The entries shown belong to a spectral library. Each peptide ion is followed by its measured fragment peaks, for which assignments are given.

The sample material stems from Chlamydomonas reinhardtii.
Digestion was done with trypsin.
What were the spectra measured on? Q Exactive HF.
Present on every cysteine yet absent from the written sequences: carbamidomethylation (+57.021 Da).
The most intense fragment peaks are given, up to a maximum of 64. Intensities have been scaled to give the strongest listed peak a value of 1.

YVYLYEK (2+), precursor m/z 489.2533
120.081(0.104)
129.102(0.273) [y1-H2O]
130.087(0.070) [y1-NH3]
136.076(0.462) [imm. Y]
143.118(0.044)
147.113(0.133) [y1]
171.113(0.034)
175.119(0.162)
197.128(0.108)
201.123(0.152)
215.139(0.204)
218.149(0.044)
219.136(0.038)
225.123(0.045)
229.119(0.037)
235.144(0.485) [a2]
240.134(0.055)
243.133(0.081)
247.111(0.034)
249.160(0.114)
258.145(0.078) [y2-H2O]
263.140(0.110) [b2]
272.171(0.038)
277.155(0.166)
293.113(0.033)
303.520(0.050)
310.176(0.048)
341.184(0.036)
354.164(0.094)
366.182(0.047)
383.217(0.247)
403.200(0.038)
408.191(0.100) [b3-H2O]
418.994(0.071)
421.282(0.034)
439.218(0.484) [y3]
478.224(0.070)
491.304(0.035)
496.298(0.223)
514.339(0.079)
530.304(0.210)
541.278(0.071)
552.303(0.211) [y4]
555.261(0.260)
564.317(0.086)
567.285(0.105)
607.277(0.190)
607.316(0.054)
609.378(0.313)
613.280(0.054)
618.315(0.170)
638.330(0.129)
668.321(0.178)
697.353(0.134) [y5-H2O]
710.330(0.161)
715.370(1.000) [y5]
725.390(0.095)
738.429(0.462)
763.393(0.161)
765.393(0.290)
788.419(0.135)
814.443(0.149) [y6]
917.487(0.210)
979.532(0.729)
Match confidence: almost certain

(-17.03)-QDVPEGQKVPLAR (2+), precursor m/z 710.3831
136.076(0.015)
147.112(0.011)
173.128(0.012)
175.119(0.039) [y1]
197.128(0.010) [internal-VP]
199.107(0.021) [internal-PE-CO]
210.025(0.012)
210.787(0.025)
227.102(0.051) [internal-PE]
236.104(0.011)
244.165(0.014)
257.197(0.036)
258.107(0.011)
284.123(0.026) [internal-PEG]
297.152(0.026)
301.150(0.026)
303.530(0.016)
384.187(0.018)
412.184(0.084) [internal-PEGQ]
413.250(0.020) [internal-GQKV]
426.262(0.020) [y8-NH3(2+)]
427.606(0.019)
430.752(0.027)
434.770(0.045) [y8(2+)]
456.293(0.415) [y4]
486.265(0.066)
499.290(0.038) [y9(2+)]
505.253(0.013)
511.244(0.026)
535.326(0.012)
555.361(0.223) [y5]
597.348(0.050) [y11(2+)]
639.342(0.057) [internal-PEGQKV]
683.452(0.282) [y6]
783.447(0.053)
811.514(0.061) [y7]
868.536(0.577) [y8]
931.530(0.069)
964.479(0.149) [b9]
997.565(0.398) [y9]
1058.609(0.055)
1079.542(0.064)
1094.630(1.000) [y10]
Match confidence: almost certain